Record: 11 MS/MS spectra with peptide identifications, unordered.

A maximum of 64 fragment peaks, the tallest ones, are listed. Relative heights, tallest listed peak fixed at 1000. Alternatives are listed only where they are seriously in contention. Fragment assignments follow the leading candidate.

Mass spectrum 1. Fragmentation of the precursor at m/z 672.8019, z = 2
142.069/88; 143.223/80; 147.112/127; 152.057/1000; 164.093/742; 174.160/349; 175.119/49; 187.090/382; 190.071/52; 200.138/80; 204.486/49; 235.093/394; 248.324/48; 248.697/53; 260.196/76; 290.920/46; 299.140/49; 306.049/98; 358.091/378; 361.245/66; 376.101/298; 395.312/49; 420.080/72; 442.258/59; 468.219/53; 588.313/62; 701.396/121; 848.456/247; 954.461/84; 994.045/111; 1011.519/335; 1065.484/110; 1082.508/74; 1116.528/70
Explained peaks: 147.112 is y1; 260.196 is y2; 361.245 is y3; 954.461 is y7; 1082.508 is y8; 1065.484 is y8-NH3; 235.093 is a2
Rank 1: MMQDEYWTLK
Probability correct: 0.99
Other candidates: none
Modifications: none; Molecular formula: C60H89N13O18S2; Bonds covered: 5 of 9; Source protein: Lupus La protein (ssb-1, O01806); Location: 183-192; Species: Caenorhabditis elegans

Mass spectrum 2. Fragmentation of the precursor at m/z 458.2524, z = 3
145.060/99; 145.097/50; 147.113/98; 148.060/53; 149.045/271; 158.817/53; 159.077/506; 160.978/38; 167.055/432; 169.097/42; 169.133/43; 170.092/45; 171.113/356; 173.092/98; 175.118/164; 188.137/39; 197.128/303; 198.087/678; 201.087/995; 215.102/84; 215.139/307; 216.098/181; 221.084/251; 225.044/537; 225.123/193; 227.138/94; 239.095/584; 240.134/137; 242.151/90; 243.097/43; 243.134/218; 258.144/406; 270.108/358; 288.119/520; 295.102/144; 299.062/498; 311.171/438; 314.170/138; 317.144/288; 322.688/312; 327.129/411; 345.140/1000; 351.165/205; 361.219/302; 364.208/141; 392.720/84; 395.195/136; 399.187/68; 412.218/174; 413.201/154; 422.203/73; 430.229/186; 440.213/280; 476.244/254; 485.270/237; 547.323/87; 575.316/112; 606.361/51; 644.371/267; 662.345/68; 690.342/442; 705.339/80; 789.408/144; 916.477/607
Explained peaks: 175.118 is y1; 361.219 is y3; 476.244 is y4; 575.316 is y5; 690.342 is y6; 789.408 is y7; 173.092 is b2; 485.270 is b5; 145.097 is a2
Rank 1: TALQAVVDVDSVR
Probability correct: 0.90
Other candidates: none
Modifications: none; Molecular formula: C58H101N17O21; Bonds covered: 8 of 12

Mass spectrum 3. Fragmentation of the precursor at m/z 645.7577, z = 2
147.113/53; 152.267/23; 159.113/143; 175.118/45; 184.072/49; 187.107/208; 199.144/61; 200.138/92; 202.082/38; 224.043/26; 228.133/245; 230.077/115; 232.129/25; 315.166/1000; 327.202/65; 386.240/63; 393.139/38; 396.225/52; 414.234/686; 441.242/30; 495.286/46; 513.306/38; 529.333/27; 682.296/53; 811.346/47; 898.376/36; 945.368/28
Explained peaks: 147.113 is y1; 682.296 is y5; 811.346 is y6; 898.376 is y7; 230.077 is b2; 393.139 is b3; 202.082 is a2
Rank 1: NDYSEYDQEK
Probability correct: 0.90
Other candidates: none
Modifications: none; Molecular formula: C54H75N13O24; Bonds covered: 5 of 9; Source protein: THO complex subunit 2 (CELE_T21B10.3, Q22624); Location: 1000-1009; Species: Caenorhabditis elegans

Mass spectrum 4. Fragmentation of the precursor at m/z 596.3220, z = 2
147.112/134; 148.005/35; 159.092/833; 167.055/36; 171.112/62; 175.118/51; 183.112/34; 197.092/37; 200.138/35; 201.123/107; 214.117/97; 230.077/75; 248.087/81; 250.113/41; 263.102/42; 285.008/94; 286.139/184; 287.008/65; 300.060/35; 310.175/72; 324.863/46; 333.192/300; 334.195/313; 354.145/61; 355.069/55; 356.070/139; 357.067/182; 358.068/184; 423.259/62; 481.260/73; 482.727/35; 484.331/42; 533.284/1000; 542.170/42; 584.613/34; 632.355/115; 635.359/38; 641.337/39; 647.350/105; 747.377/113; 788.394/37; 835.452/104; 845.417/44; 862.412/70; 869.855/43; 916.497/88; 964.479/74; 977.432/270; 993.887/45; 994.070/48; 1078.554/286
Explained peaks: 147.112 is y1; 310.175 is y2; 423.259 is y3; 1078.554 is y10; 171.112 is b2; 286.139 is b3
Rank 1: IGDAGNQILYK
Probability correct: 0.90
Other candidates: none
Modifications: none; Molecular formula: C53H86N14O17; Bonds covered: 6 of 10; Source protein: Nuclear exosome regulator NRDE2 (nrde-2, G5EG51); Location: 1155-1165; Species: Caenorhabditis elegans

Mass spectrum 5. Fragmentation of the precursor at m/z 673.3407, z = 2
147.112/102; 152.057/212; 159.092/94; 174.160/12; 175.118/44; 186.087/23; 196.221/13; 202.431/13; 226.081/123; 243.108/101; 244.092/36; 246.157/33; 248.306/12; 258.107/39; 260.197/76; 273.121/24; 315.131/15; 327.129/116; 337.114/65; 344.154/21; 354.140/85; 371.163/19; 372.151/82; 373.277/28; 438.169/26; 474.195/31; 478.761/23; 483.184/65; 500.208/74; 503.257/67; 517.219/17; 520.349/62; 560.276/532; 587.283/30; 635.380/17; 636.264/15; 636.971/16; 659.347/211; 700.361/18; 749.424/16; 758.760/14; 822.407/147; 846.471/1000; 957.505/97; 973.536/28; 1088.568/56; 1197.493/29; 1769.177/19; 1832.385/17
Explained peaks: 147.112 is y1; 260.197 is y2; 373.277 is y3; 520.349 is y4; 635.380 is y5; 749.424 is y6; 846.471 is y7; 1088.568 is y9; 258.107 is b3; 372.151 is b4; 500.208 is b5; 957.505 is y8-NH3; 478.761 is y8-H2O(2+); 354.140 is b4-H2O; 483.184 is b5-NH3; 344.154 is a4; 226.081 is int EN-H2O; 243.108 is int NQ; 244.092 is int EN; 315.131 is int AEN; 327.129 is int PND; 474.195 is int PNDF; 587.283 is int PNDFL; 700.361 is int PNDFLL
Rank 1: GAENQPNDFLLK
Probability correct: 0.99
Other candidates: none
Modifications: none; Molecular formula: C59H92N16O20; Bonds covered: 9 of 11; Source protein: Pre-rRNA-processing protein Ipi1 N-terminal domain-containing protein (CELE_Y48A6C.4, Q9XWK5); Location: 318-329; Species: Caenorhabditis elegans

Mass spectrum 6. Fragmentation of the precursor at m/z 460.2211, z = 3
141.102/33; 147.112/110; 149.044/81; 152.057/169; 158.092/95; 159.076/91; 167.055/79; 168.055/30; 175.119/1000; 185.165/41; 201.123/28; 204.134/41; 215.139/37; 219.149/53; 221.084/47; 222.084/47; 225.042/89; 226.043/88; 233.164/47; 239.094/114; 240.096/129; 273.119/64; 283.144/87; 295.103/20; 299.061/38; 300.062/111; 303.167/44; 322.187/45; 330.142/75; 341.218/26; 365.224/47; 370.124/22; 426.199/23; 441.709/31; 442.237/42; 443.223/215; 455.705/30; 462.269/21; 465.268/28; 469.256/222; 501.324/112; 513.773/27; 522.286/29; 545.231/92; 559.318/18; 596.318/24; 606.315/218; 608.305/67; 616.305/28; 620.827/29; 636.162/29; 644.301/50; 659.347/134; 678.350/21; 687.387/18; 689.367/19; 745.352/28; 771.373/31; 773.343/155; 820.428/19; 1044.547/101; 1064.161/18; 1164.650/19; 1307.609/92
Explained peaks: 175.119 is y1; 322.187 is y2; 469.256 is y3; 606.315 is y4; 1307.609 is y10; 159.076 is b2; 545.231 is b5; 273.119 is b5(2+); 644.301 is b6; 773.343 is b7; 455.705 is b8(2+); 158.092 is y1-NH3; 616.305 is a6; 745.352 is a7
Rank 1: ASDRDVEHFFR
Probability correct: 0.99
Other candidates: none
Modifications: none; Molecular formula: C60H87N19O19; Bonds covered: 8 of 10; Source protein: Probable splicing factor, arginine/serine-rich 2 (rsp-2, Q23120); Location: 13-23; Species: Caenorhabditis elegans

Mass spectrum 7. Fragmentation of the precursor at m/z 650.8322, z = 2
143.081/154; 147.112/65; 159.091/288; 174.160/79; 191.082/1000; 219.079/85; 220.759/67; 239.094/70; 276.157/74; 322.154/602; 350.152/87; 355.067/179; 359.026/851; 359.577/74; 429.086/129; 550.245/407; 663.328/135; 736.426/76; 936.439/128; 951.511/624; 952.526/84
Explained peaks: 147.112 is y1; 276.157 is y2; 736.426 is y6; 951.511 is y8; 350.152 is b2; 322.154 is a2; 159.091 is immonium W
Rank 1: YWSQLFSIEK
Probability correct: 0.90
Other candidates: none
Modifications: none; Molecular formula: C63H89N13O17; Bonds covered: 4 of 9; Source protein: F-box associated domain-containing protein (CELE_T05F1.2, Q9XUR4); Location: 236-245; Species: Caenorhabditis elegans

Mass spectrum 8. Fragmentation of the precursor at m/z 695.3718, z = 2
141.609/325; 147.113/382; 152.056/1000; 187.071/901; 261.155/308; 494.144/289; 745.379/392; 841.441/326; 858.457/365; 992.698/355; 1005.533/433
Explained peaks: 147.113 is y1; 261.155 is y2; 745.379 is y6; 858.457 is y7; 1005.533 is y8; 187.071 is b2; 841.441 is y7-NH3
Rank 1: GEVVFLENQLNK
Probability correct: 0.99
Other candidates: none
Modifications: none; Molecular formula: C62H100N16O20; Bonds covered: 6 of 11; Source protein: Dynactin subunit 1 (dnc-1, E2JKZ0); Location: 1187-1198; Species: Caenorhabditis elegans

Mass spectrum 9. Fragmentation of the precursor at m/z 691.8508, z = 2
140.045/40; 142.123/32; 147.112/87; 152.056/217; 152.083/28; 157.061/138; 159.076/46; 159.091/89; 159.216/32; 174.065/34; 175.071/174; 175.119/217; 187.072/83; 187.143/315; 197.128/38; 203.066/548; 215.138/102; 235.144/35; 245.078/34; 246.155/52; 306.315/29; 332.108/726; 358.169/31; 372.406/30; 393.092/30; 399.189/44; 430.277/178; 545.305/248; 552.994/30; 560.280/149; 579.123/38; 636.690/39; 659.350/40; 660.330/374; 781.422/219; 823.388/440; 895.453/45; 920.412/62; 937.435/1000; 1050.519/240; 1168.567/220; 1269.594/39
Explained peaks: 147.112 is y1; 781.422 is y6; 895.453 is y7; 1168.567 is y10; 1269.594 is y11; 215.138 is b2; 197.128 is b2-H2O; 399.189 is b4-H2O; 187.143 is a2
Rank 1: ITSDANPNFYLK
Probability correct: 0.90
Other candidates: none
Modifications: none; Molecular formula: C63H95N15O20; Bonds covered: 5 of 11; Source protein: DNA-directed RNA polymerase subunit beta (rpc-2, Q27492); Location: 67-78; Species: Caenorhabditis elegans

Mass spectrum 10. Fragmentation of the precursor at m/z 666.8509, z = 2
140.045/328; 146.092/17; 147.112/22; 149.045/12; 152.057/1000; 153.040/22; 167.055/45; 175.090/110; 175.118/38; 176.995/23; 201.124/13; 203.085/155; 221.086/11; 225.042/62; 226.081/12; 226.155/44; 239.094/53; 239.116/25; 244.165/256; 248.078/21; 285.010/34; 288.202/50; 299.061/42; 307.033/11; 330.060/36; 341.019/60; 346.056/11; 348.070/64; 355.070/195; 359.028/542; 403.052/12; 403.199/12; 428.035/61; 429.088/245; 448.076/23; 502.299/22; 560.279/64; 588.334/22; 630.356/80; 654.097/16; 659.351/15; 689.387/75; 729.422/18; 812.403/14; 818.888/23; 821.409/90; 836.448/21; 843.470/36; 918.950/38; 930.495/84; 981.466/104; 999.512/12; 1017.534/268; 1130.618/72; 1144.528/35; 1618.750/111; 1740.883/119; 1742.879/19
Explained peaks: 175.118 is y1; 502.299 is y4; 630.356 is y5; 729.422 is y6; 843.470 is y7; 930.495 is y8; 1017.534 is y9; 1130.618 is y10; 203.085 is b2; 403.199 is b4; 999.512 is y9-H2O; 175.090 is a2
Rank 1: AMLSSNVQDLVR
Probability correct: 0.98
Other candidates: none
Modifications: none; Molecular formula: C55H97N17O19S; Bonds covered: 8 of 11

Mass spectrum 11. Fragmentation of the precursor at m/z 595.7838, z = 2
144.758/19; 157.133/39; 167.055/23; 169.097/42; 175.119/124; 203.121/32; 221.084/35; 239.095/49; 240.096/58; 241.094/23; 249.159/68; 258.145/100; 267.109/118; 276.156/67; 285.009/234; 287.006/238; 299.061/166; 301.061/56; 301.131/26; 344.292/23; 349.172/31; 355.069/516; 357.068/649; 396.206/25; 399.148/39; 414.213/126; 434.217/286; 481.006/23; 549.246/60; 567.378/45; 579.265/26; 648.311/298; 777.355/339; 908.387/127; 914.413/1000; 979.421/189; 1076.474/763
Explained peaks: 175.119 is y1; 434.217 is y4; 549.246 is y5; 648.311 is y6; 777.355 is y7; 914.413 is y8; 414.213 is b3; 396.206 is b3-H2O; 249.159 is a2
Rank 1: LYHEVDGMAR
Probability correct: 0.99
Other candidates: none
Modifications: none; Molecular formula: C51H79N15O16S; Bonds covered: 6 of 9; Source protein: Lipoamide acyltransferase component of branched-chain alpha-keto acid dehydrogenase complex, mitochondrial (dbt-1, Q23571); Location: 87-96; Species: Caenorhabditis elegans

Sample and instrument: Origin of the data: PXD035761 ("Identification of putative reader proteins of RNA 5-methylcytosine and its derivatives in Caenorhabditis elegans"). The sample was taken from Caenorhabditis elegans. Proteins were digested with trypsin. Note that the instrument was Q Exactive. These are deconvoluted peaks, so an ion of higher charge, the precursor included, can appear at its 1+ m/z.